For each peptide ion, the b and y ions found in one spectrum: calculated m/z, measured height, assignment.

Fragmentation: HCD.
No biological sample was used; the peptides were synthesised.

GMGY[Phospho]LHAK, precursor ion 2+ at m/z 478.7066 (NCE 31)
<pre>
147.113  5 = y1
189.069  12 = b2
218.150  8 = y2
246.091  4 = b3
355.209  12 = y3
356.165  1 = y5(2+)
384.676  12 = y6(2+)
450.196  8 = y7(2+)
468.293  9 = y4
489.120  2 = b4
711.323  7 = y5
739.263  1 = b6
768.344  100 = y6
</pre>

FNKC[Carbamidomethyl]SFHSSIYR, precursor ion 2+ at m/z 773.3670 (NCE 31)
<pre>
175.119  26 = y1
262.119  20 = b2
338.182  17 = y2
381.698  3 = y6(2+)
390.214  8 = b3
451.266  5 = y3
498.749  2 = y8(2+)
538.298  18 = y4
550.244  28 = b4
578.764  17 = y9(2+)
625.330  56 = y5
637.276  6 = b5
642.811  72 = y10(2+)
699.833  37 = y11(2+)
762.389  59 = y6
784.345  6 = b6
909.458  34 = y7
921.404  13 = b7
996.490  88 = y8
1008.436  5 = b8
1156.520  100 = y9
1208.552  3 = b10
1284.615  21 = y10
1371.615  5 = b11
</pre>

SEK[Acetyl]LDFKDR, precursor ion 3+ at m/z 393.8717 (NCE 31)
<pre>
175.119  57 = y1
209.624  7 = y3(2+)
217.082  14 = b2
283.158  93 = y4(2+)
290.146  60 = y2
340.672  14 = y5(2+)
387.187  20 = b3
397.214  20 = y6(2+)
418.241  80 = y3
482.267  47 = y7(2+)
500.271  1 = b4
546.788  3 = y8(2+)
565.309  74 = y4
680.336  100 = y5
793.420  52 = y6
</pre>

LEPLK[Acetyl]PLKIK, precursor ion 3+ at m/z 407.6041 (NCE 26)
<pre>
147.113  7 = y1
243.134  23 = b2
260.197  5 = y2
299.718  1 = y5(2+)
384.771  6 = y6(2+)
388.292  3 = y3
441.313  6 = y7(2+)
489.839  100 = y8(2+)
501.376  1 = y4
598.429  28 = y5
768.534  12 = y6
881.618  5 = y7
</pre>

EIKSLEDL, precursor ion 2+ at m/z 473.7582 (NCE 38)
<pre>
132.102  100 = y1
243.134  10 = b2
247.129  45 = y2
371.229  4 = b3
458.261  18 = b4
571.345  4 = b5
704.383  12 = y6
815.415  2 = b7
</pre>